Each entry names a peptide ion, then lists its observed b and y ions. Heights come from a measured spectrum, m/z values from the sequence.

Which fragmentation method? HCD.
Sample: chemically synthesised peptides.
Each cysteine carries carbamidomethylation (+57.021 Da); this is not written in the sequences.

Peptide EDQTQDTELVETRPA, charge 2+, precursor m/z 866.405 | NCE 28
187.108	210	y2
343.209	190	y3
373.135	200	b3
444.257	330	y4
474.183	160	b4
573.299	999	y5
602.242	70	b5
672.367	509	y6
717.269	50	b6
744.370	50	y13++
785.452	450	y7
818.316	50	b7
914.494	310	y8
947.359	80	b8
1015.542	340	y9
1060.443	70	b9
1130.569	639	y10
1159.511	70	b10
1258.627	360	y11
1359.675	260	y12
1545.703	50	b13

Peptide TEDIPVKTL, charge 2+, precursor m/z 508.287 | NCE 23
132.102	30	y1
231.098	360	b2
233.150	70	y2
279.186	10	y5++
346.124	539	b3
361.245	90	y3
459.209	240	b4
460.313	20	y4
556.261	10	b5
557.366	999	y5
655.330	30	b6
670.450	100	y6
783.425	20	b7
785.477	420	y7
884.472	60	b8
914.519	20	y8

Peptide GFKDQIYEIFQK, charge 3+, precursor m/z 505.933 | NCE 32
147.113	220	y1
205.097	100	b2
211.624	10	y3++
268.166	40	y4++
275.171	470	y2
288.642	70	b5++
333.192	80	b3
345.184	30	b6++
414.219	90	y6++
422.240	999	y3
448.219	210	b4
535.324	769	y4
576.278	939	b5
656.351	100	y10++
664.366	849	y5
689.362	589	b6
827.430	669	y6
852.425	40	b7
940.514	20	y7
981.468	50	b8
1183.599	10	y9

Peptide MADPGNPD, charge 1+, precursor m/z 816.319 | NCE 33
231.098	969	y2
318.112	200	b3
345.140	150	y3
472.186	180	b5
499.215	999	y5
586.229	679	b6
614.242	110	y6

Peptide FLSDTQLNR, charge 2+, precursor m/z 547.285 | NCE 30
175.119	20	y1
261.160	160	b2
289.162	40	y2
348.192	20	b3
402.246	40	y3
530.305	50	y4
631.352	190	y5
746.379	110	y6
833.411	999	y7
946.495	80	y8

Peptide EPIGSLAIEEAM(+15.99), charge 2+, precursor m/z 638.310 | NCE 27
166.053	999	y1
237.090	549	y2
340.187	20	b3
366.133	60	y3
495.176	90	y4
597.324	60	b6
608.260	30	y5
668.361	210	b7
679.297	30	y6
781.445	230	b8
910.488	210	b9
1039.531	200	b10
1110.568	130	b11

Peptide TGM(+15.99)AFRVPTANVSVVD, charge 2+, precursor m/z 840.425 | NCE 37
134.045	60	y1
159.076	130	b2
233.113	659	y2
306.112	330	b3
377.149	210	b4
438.723	130	b8++
489.247	300	b9++
524.217	50	b5
524.766	370	b10++
581.787	619	b11++
631.322	190	b12++
680.318	539	b6
779.387	999	b7
876.440	50	b8
977.487	300	b9
1048.524	729	b10
1156.632	60	y11
1162.567	929	b11
1261.636	90	b12
1348.668	100	b13

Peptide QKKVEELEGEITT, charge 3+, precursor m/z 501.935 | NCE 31
120.066	909	y1
221.113	460	y2
257.161	30	b2
307.187	10	b5++
371.708	70	b6++
385.256	30	b3
428.250	90	b7++
484.324	50	b4
492.772	150	b8++
521.282	240	b9++
585.804	999	b10++
613.367	80	b5
642.346	230	b11++
692.870	80	b12++
742.409	100	b6
855.493	120	b7
984.536	80	b8
1041.557	70	b9
1170.600	280	b10

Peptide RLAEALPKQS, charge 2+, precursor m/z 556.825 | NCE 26
234.108	270	y2
362.203	30	y3
440.274	30	b8++
459.256	410	y4
470.272	40	b4
504.303	569	b9++
541.309	60	b5
643.377	20	y6
654.393	999	b6
879.541	749	b8

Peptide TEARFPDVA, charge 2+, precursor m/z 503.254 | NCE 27
189.123	120	y2
231.098	220	b2
351.682	10	b6++
401.203	50	y4
409.196	330	b7++
458.236	50	b4
458.730	140	b8++
548.271	20	y5
605.304	100	b5
704.373	40	y6
775.410	390	y7
817.384	999	b7
904.452	40	y8
916.452	140	b8

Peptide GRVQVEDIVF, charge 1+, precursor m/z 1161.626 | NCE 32
214.130	40	b2
313.198	70	b3
441.257	30	b4
669.368	170	b6
784.395	999	b7
897.479	80	b8
996.547	120	b9

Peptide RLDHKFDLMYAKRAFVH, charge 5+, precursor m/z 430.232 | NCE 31
156.077	999	y1
255.145	80	y2
261.643	40	b4++
270.192	40	b2
276.833	20	y7+++
304.828	100	b7+++
325.690	160	b5++
331.187	80	y8+++
342.522	20	b8+++
374.867	30	y9+++
379.227	110	y6++
385.219	589	b3
399.224	100	b6++
412.562	10	y10+++
414.746	450	y7++
456.738	440	b7++
496.277	799	y8++
499.927	10	y12+++
513.280	370	b8++
522.278	210	b4
542.626	20	y13+++
561.797	170	y9++
578.800	70	b9++
618.340	40	y10++
629.352	30	y5
650.373	30	b5
675.853	20	y11++
749.387	10	y12++
757.447	50	y6
828.484	50	y7
912.469	20	b7
991.547	20	y8